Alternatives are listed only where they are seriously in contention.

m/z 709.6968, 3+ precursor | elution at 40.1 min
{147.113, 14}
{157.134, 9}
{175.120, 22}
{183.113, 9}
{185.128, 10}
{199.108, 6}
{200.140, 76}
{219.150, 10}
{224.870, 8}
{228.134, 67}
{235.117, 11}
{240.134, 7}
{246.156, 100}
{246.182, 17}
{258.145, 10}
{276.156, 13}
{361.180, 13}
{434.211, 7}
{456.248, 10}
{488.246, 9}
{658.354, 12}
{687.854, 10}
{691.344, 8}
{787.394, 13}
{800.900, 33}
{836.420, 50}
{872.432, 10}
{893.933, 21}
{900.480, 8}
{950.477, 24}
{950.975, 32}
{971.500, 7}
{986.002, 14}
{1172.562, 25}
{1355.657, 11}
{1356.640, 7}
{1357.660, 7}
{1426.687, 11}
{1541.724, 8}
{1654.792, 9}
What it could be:
  [Carbamidomethyl]-VAIDAPEGVTVETVGRDDAR (tentative, 40%)
Fragment matches: 157.13 is int AI-28 | 175.12 is y1 | 185.13 is int AI | 200.14 is a2 | 228.13 is b2 | 240.13 is int GVT-18 | 246.16 is y2 | 258.15 is int GVT | 361.18 is y3 | 456.25 is b4 | 687.85 is y13(2+) | 800.90 is y15(2+) | 836.42 is y16(2+) | 872.43 is y8-17 | 893.93 is y17(2+) | 950.48 is y18(2+) | 950.98 is y18(2+) isotope | 986.00 is y19(2+) | 1654.79 is y16-17

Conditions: Material from Streptomyces peucetius subsp. caesius was analysed. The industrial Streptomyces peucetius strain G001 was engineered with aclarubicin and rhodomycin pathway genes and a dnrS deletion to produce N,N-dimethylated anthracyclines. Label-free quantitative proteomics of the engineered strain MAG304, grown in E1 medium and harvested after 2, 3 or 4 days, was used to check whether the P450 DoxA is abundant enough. The sample was digested using trypsin. Fragmentation was carried out by HCD, with Q Exactive HF as the instrument.